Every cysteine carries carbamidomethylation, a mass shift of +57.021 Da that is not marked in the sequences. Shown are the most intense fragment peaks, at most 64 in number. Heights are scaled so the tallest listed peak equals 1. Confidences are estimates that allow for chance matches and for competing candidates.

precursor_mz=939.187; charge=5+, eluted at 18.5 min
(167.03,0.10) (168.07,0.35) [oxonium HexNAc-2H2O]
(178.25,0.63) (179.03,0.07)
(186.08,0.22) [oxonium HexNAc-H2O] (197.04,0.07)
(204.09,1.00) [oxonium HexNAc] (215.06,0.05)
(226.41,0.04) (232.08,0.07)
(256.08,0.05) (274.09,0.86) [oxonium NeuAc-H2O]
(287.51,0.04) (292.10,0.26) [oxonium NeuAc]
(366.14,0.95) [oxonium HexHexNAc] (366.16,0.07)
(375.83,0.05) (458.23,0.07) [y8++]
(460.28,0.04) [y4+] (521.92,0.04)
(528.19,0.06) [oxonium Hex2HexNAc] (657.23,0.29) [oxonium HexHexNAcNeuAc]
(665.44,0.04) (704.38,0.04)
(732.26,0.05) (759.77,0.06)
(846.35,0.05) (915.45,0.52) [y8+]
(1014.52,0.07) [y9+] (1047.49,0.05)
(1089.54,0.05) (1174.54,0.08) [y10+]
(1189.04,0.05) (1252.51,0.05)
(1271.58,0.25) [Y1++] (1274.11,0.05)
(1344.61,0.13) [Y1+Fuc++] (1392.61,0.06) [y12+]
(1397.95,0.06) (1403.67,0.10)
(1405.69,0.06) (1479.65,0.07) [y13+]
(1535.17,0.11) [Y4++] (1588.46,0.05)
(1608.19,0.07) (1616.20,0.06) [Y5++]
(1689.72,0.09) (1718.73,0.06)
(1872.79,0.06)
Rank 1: GLTFQQN[Glycan:HexNAc4Hex5Fuc1NeuAc2]ASSMCVPDQDTAIR with an M+2 precursor
Assignment confidence: 0.90
Could also be: nothing close
Modifications: an N-glycan of composition HexNAc4Hex5Fuc1NeuAc2 on N7; Formula: C186H301N35O100S2; Share of listed intensity explained: 70%; Neutral mass: 4690.899 Da (M+2 peak); Stretches of unproven order: G1-A8, S10-M11, P14-D17, T18-R21

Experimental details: This one is from Homo sapiens. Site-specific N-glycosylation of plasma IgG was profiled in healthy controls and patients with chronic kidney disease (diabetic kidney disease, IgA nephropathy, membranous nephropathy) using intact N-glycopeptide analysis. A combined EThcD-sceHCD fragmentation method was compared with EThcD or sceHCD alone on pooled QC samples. Recorded for this sample: material: blood plasma IgG; clinical group: healthy control. Protein cleavage by trypsin. Instrument used: Orbitrap Fusion Lumos. Fragmentation used: HCD.